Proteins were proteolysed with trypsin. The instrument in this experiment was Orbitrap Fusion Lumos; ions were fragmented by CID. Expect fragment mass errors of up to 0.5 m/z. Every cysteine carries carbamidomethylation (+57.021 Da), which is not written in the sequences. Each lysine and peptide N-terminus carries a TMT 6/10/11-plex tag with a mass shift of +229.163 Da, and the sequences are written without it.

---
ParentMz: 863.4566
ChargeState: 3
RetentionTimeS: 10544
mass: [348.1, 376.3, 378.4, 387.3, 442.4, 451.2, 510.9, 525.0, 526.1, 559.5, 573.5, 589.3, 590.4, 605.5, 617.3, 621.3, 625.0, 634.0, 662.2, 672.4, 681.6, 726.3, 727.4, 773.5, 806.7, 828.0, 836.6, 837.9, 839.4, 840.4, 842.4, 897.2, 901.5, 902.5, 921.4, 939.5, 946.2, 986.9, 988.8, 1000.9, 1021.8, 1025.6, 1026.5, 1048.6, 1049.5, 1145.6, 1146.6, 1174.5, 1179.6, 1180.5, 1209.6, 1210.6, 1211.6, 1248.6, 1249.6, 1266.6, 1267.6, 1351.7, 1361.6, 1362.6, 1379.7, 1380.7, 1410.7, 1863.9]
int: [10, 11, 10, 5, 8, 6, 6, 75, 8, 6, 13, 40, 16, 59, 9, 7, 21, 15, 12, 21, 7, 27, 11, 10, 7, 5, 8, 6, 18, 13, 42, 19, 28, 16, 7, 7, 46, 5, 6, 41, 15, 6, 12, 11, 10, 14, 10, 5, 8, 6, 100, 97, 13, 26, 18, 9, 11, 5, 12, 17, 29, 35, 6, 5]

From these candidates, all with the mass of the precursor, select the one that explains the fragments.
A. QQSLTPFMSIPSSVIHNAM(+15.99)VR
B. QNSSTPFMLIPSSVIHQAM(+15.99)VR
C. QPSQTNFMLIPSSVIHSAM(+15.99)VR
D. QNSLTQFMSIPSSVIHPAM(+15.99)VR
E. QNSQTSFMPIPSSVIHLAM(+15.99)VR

D (QNSLTQFMSIPSSVIHPAM(+15.99)VR). For the b and y ions, the match counts are 5 for A, 3 for B, 1 for C, 16 for D and 4 for E.

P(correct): 0.99
Identified fragments:
387.3	b5(2+)
451.2	b6(2+)
525.0	b7(2+)
559.5	b3
589.3	y5
590.4	y5 13C
605.5	y11(2+)
662.2	y12(2+)
672.4	b4
681.6	b10-H2O(2+)
726.3	y6
727.4	y6 13C
773.5	b5 or b12-H2O(2+)
839.4	y7
901.5	b6
902.5	b6 13C
921.4	y8-NH3
1000.9	b16(2+)
1025.6	y9
1048.6	b7
1049.5	b7 13C
1179.6	b8
1180.5	b8 13C
1209.6	y11
1248.6	b9-H2O
1266.6	b9
1351.7	a10
1361.6	b10-H2O
1379.7	b10